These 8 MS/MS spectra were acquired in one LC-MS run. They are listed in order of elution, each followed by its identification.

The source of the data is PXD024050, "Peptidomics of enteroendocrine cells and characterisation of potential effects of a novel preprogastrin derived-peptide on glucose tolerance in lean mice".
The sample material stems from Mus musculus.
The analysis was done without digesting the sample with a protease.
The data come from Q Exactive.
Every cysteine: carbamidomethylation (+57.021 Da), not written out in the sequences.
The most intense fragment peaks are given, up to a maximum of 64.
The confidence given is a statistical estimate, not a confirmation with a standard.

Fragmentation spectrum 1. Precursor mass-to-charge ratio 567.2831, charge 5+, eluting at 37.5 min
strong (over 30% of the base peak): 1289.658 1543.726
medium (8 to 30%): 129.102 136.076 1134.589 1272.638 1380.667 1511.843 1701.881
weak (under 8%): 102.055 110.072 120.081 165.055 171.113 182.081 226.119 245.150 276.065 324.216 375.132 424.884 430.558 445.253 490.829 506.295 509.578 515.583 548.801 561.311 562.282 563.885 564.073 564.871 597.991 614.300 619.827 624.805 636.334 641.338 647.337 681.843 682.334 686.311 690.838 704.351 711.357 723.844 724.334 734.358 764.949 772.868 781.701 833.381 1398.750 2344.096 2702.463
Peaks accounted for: 1543.726 = y13 | 1289.658 = b10 | 1272.638 = b10-NH3 | 136.076 = imm(Y) | 120.081 = imm(F) | 110.072 = imm(H) | 686.311 = y6 | 182.081 = y1 | 723.844 = y12++ | 833.381 = y7 | 711.357 = int PGQKYH | 506.295 = b8++ | 226.119 = b2-H2O | 430.558 = b10+++ | 636.334 = b10-H2O++
Possible peptides:
  KDFLKNHKYDPGQKYHFGKFGDY 0.90
Mods: none | Precursor error: -1.0 ppm | Cleavages seen: 6 of 22 | Residues the ladder does not order: K1-K8, Y9-D10, G12-H16, G18-D22

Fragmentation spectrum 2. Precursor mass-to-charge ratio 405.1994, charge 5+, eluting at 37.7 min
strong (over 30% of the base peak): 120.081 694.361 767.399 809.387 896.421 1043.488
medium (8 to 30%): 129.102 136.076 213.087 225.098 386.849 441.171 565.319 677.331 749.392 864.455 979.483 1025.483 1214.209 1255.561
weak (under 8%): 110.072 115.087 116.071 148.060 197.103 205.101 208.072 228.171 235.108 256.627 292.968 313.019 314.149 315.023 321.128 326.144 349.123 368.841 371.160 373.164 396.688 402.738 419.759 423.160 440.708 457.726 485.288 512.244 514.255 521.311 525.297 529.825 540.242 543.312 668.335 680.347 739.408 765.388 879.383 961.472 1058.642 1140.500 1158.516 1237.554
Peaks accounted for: 896.421 = y7 | 694.361 = y5 | 120.081 = imm(F) | 1043.488 = y8 | 809.387 = y6 | 767.399 = b7 | 979.483 = b9 | 225.098 = b2 | 749.392 = b7-H2O | 441.171 = b4 | 213.087 = int PD | 1255.561 = y10 | 1025.483 = y8-H2O | 136.076 = imm(Y) | 864.455 = b8 | 677.331 = y5-NH3 | 540.242 = b5 | 739.408 = a7 | 1237.554 = y10-H2O | 1158.516 = y9 | 668.335 = b6 | 1140.500 = y9-H2O | 961.472 = b9-H2O | 110.072 = imm(H) | 235.108 = int FS | 228.171 = int VK | 326.144 = b3 | 148.060 = y1 | 423.160 = b4-H2O | 396.688 = y6-NH3++ | 197.103 = a2 | 512.244 = a5
Possible peptides:
  SHTDVKVPDFSDYRRAE 0.99
Mods: none | Precursor error: +0.2 ppm | Cleavages seen: 12 of 16 | Residues the ladder does not order: S1-H2, Y13-A16

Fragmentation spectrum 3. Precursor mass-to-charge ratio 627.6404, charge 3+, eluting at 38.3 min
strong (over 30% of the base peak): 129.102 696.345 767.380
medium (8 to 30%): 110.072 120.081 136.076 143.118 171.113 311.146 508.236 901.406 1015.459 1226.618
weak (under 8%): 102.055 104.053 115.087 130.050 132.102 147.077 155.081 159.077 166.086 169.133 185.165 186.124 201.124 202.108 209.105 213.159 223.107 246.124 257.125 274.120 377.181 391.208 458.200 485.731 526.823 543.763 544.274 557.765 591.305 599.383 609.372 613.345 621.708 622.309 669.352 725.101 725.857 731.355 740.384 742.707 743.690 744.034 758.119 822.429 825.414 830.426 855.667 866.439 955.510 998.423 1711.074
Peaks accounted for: 767.380 = y7 | 696.345 = y6 | 1015.459 = b10 | 110.072 = imm(H) | 136.076 = imm(Y) | 143.118 = a2 | 120.081 = imm(F) | 171.113 = b2 | 901.406 = b9 | 508.236 = b10++ | 166.086 = y1 | 155.081 = int PG | 998.423 = b10-NH3 | 391.208 = int AYR | 557.765 = b11++ | 159.077 = int AS | 223.107 = y2 | 377.181 = y4 | 866.439 = y8 | 209.105 = int HA
Possible peptides:
  AVSYHASGQNVAYRPGGF 0.90
Mods: none | Precursor error: +1.5 ppm | Cleavages seen: 8 of 17 | Residues the ladder does not order: A1-V2, S3-Q9, Y13-R14, P15-G16

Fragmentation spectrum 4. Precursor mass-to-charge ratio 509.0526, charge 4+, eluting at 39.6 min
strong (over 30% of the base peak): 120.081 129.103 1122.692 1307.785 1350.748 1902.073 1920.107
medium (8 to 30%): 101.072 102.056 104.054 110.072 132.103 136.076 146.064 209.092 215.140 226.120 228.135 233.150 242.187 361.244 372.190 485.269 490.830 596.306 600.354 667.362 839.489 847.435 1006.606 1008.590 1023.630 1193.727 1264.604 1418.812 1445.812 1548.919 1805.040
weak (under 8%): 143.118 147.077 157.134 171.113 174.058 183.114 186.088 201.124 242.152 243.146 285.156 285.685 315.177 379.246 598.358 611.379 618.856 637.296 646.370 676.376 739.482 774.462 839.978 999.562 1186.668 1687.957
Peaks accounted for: 1920.107 = y17 | 1122.692 = y10 | 1307.785 = y12 | 1902.073 = b17 | 233.150 = y2 | 1006.606 = y9-NH3 | 1023.630 = y9 | 101.072 = imm(Q) | 1548.919 = y14 | 485.269 = b4 | 110.072 = imm(H) | 361.244 = y3 | 228.135 = b2 | 132.103 = y1 | 215.140 = y2-H2O | 839.489 = y15++ | 102.056 = imm(E) | 1193.727 = y11 | 372.190 = int NKE | 242.187 = int IK | 1418.812 = y13-NH3 | 143.118 = int AV-CO | 611.379 = y5 | 186.088 = int NA | 243.146 = int NK | 242.152 = int IQ | 739.482 = y6 | 285.156 = int NAV | 171.113 = int AV | 379.246 = int KHI | 598.358 = b5
Possible peptides:
  INKEIQNAVQGVKHIKTL 0.99
Mods: none | Precursor error: +1.0 ppm | Cleavages seen: 14 of 17 | Residues the ladder does not order: Q10-V12, H14-I15

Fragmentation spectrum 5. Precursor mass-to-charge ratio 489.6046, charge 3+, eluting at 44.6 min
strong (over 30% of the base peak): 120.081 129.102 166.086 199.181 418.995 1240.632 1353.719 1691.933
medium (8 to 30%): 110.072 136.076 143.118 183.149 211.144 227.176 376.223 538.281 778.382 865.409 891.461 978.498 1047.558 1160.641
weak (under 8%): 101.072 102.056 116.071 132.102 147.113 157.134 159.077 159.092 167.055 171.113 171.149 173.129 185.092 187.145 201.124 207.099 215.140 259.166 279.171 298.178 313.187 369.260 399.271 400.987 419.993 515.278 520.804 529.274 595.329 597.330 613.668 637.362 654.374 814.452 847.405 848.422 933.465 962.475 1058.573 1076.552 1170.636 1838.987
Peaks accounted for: 120.081 = imm(F) | 1353.719 = y12 | 166.086 = y1 | 136.076 = imm(Y) | 376.223 = b3 | 865.409 = y8 | 978.498 = y9 | 778.382 = y7 | 847.405 = y8-H2O | 279.171 = y2 | 298.178 = int SPL | 1170.636 = b11-H2O
Possible peptides:
  IVYIISAPM(+15.99)SPLF 0.95
Mods: oxidation on M9 | Precursor error: +2.0 ppm | Cleavages seen: 7 of 12 | Residues the ladder does not order: V2-Y3, A7-P11

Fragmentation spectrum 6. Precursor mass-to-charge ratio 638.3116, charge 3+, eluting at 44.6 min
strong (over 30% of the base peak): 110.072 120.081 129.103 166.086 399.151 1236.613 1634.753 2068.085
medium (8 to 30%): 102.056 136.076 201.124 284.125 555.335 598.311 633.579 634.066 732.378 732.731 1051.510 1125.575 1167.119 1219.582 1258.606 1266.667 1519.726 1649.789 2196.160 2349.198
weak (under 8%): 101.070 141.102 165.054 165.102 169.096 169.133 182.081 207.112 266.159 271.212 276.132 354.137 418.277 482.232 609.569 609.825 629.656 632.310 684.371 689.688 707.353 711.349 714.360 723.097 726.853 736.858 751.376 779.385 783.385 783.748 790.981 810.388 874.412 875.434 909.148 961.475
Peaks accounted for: 1236.613 = b11 | 120.081 = imm(F) | 1634.753 = b15 | 399.151 = int PADD | 110.072 = imm(H) | 166.086 = y1 | 1519.726 = b14 | 598.311 = b5 | 284.125 = int PAD | 1219.582 = b11-NH3 | 810.388 = b7 | 169.096 = int PA | 141.102 = int PA-CO | 874.412 = b16++ | 101.070 = imm(Q) | 632.310 = precursor-H2O+++ | 276.132 = b2
Possible peptides:
  FQKGHPDLQGQPADDIF 0.99
Mods: none | Precursor error: +0.8 ppm | Cleavages seen: 7 of 16 | Residues the ladder does not order: F1-Q2, K3-H5, P6-D7, L8-Q11, P12-D14

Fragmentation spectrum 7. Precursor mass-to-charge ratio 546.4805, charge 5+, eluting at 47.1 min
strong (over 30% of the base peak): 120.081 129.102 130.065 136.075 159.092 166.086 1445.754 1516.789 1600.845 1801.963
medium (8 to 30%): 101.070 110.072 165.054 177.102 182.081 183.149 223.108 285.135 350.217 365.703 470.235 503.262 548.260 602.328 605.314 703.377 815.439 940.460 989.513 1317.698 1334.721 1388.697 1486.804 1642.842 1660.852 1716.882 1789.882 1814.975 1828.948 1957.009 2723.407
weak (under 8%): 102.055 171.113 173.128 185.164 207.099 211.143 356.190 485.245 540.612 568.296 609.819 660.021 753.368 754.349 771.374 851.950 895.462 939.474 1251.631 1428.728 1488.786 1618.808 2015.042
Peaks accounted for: 1516.789 = b13 | 1445.754 = b12 | 136.075 = imm(Y) | 159.092 = imm(W) | 1317.698 = b11 | 182.081 = y1 | 110.072 = imm(H) | 1789.882 = b15 | 548.260 = int PAQNH | 101.070 = imm(Q) | 470.235 = y8++ | 771.374 = y6 | 851.950 = b14++ | 939.474 = y8 | 102.055 = imm(E) | 754.349 = y6-NH3 | 568.296 = b14+++ | 1428.728 = b12-NH3 | 895.462 = b15++
Possible peptides:
  MKLKEIDRTAMQAWSPAQNHPIY 0.90
Mods: none | Precursor error: +1.3 ppm | Cleavages seen: 7 of 22 | Residues the ladder does not order: M1-M11, P16-A17, Q18-I22

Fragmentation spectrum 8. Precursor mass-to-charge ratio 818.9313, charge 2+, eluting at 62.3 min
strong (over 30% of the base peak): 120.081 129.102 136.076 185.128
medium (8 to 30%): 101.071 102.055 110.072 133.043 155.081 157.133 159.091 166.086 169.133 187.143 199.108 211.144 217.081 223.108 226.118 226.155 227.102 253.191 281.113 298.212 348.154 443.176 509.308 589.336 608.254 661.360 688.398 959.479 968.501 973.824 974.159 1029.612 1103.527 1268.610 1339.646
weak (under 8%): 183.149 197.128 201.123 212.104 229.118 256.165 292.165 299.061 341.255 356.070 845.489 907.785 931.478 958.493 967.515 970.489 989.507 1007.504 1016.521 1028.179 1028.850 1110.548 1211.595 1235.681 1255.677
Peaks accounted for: 120.081 = imm(F) | 185.128 = b2 | 608.254 = y5 | 157.133 = a2 | 298.212 = b3 | 1268.610 = y11 | 1029.612 = b10 | 1339.646 = y12 | 166.086 = y1 | 102.055 = imm(E) | 509.308 = b6-H2O | 281.113 = y2 | 443.176 = int PETD | 1110.548 = y9 | 1211.595 = y10 | 256.165 = int AIA
Possible peptides:
  LAIAGTLKFNPETDF 0.99
Mods: none | Precursor error: -1.7 ppm | Cleavages seen: 8 of 14 | Residues the ladder does not order: L1-A2, L7-N10, P11-T13